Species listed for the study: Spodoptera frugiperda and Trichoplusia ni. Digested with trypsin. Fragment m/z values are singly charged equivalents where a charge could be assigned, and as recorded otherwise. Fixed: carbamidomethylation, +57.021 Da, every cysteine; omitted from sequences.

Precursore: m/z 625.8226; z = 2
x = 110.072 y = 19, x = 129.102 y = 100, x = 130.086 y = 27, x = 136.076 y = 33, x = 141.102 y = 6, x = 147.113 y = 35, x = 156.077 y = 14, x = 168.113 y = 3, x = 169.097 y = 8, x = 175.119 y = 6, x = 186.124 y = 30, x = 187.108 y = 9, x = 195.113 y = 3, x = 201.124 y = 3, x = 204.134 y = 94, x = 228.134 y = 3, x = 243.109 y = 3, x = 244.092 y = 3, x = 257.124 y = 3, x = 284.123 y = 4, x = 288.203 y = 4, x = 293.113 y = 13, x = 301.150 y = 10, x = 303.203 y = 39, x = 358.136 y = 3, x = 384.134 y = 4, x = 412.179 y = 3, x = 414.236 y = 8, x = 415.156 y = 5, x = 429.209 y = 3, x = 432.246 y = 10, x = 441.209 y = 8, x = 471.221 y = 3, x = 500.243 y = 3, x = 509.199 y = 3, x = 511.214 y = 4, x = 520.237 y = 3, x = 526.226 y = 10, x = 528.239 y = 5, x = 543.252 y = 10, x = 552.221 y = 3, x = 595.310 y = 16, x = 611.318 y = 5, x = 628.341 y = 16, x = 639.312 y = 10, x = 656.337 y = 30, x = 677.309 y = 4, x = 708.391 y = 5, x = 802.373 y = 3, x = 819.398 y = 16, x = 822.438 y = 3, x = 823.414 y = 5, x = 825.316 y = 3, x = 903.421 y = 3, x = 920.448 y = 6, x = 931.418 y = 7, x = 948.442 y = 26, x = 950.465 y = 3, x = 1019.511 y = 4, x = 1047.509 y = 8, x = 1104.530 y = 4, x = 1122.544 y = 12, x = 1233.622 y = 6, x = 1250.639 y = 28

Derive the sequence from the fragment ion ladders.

Precursor neutral mass is 1249.631 Da (m/z 625.8226, charge state 2+).

y series from the C-terminal end, starting value H2O + H+ (19.018):
y1 147.113: +128.095 = K
y2 204.134: +57.021 = G
y3 303.203: +99.069 = V
y4 432.246: +129.043 = E
y5 595.310: +163.064 = Y
y6 708.391: +113.081 = L/I
y7 822.438: +114.047 = N
y ion 1122.544: +300.106 = maybe H + Y, or N + W; order not shown
Intact peptide (MH+) less the final y ion: 128.09 = K

b series, reading in from the N-terminus, initial value a proton (1.007):
b2 186.124: +185.117 = maybe G + K; order not shown
b3 301.150: +115.026 = D
b4 429.209: +128.059 = Q
b5 543.252: +114.043 = N
b6 656.337: +113.085 = L/I
b7 819.398: +163.061 = Y
b8 948.442: +129.044 = E
b9 1047.509: +99.067 = V
b10 1104.530: +57.021 = G
From the last b ion to the whole peptide (MH+, less water): 128.10 = K

From b 186.124, y 1122.544 and the neutral mass: 57.02 = G

Peptide match KGDQNIYEVGK; calc. mass 1249.630 Da. These steps cannot tell L from I.

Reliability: very high
Fragment annotation:
- y_1, 147.113
- y_2, 204.134
- y_3, 303.203
- y_4, 432.246
- y_5, 595.310
- y_6, 708.391
- y_7, 822.438
- y_10, 1122.544
- b_2, 186.124
- b_3, 301.150
- b_4, 429.209
- b_5, 543.252
- b_6, 656.337
- b_7, 819.398
- b_8, 948.442
- b_9, 1047.509
- b_10, 1104.530
- y_1-H2O, 129.102
- y_1-NH3, 130.086
- y_2-NH3, 187.108
- y_4-H2O, 414.236
- b_2-H2O, 168.113
- b_2-NH3, 169.097
- b_3-NH3, 284.123
- b_4-NH3, 412.179
- b_5-NH3, 526.226
- b_6-NH3, 639.312
- b_7-NH3, 802.373
- b_8-NH3, 931.418
- a_6, 628.341
- a_8, 920.448
- a_9, 1019.511
- precursor, 1250.639
- internal-NI, 228.134
- internal-QN, 243.109
- internal-DQ, 244.092
- internal-YE, 293.113
- internal-DQN, 358.136
- internal-GDQN, 415.156
- internal-DQNI, 471.221
- internal-NIYE, 520.237
- immonium Y, 136.076